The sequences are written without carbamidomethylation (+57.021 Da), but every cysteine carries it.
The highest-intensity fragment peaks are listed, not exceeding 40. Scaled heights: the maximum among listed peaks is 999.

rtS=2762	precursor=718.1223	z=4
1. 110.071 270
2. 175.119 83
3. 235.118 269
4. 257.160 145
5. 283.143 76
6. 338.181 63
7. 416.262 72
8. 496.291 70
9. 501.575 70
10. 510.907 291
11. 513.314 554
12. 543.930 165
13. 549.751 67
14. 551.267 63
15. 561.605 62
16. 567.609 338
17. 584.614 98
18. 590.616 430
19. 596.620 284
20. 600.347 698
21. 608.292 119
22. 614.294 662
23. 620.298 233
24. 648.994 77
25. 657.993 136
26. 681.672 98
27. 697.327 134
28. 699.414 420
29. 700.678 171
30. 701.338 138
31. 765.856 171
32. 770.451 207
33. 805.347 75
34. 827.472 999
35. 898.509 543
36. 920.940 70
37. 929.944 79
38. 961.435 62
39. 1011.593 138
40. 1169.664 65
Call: HPPEQTN(deam)GVHTPPHVASALAGAVSPGALR
Probability correct: 90%
Other possibilities: HPPEQ(deam)TNGVHTPPHVASALAGAVSPGALR, 5%
Localization is not certain.
Modifications: deamidation on N7
Chemical formula: C125H197N39O39
Mass error: -1.0 ppm
Source protein: F-box only protein 42 (FBXO42, Q6P3S6)
Residues: 529-557
Organism: Homo sapiens
Observed mass: 2868.460 Da
Assignments (best match): y9+ (827.472), y6+ (600.347), y5+ (513.314), y10+ (898.509), y7+ (699.414), b16+++ (567.609), b14+++ (510.907), b17+++ (596.620), Imm-H (110.071), b2+ (235.118), b18+++ (620.298), y8+ (770.451), b14++ (765.856), b21+++ (700.678), b15+++ (543.930), y5++ (257.160), y11+ (1011.593), b19+++ (657.993), b13++ (697.327), b20+++ (681.672), y1+ (175.119), b18++ (929.944), b7+ (805.347), y4+ (416.262), b18-H2O++ (920.940), y5-NH3+ (496.291), b10++ (549.751), y13+ (1169.664), int(VHT) (338.181), b9+ (961.435)

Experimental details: Taxonomy: Homo sapiens. The digesting enzyme was trypsin. The experiment used HCD for fragmentation.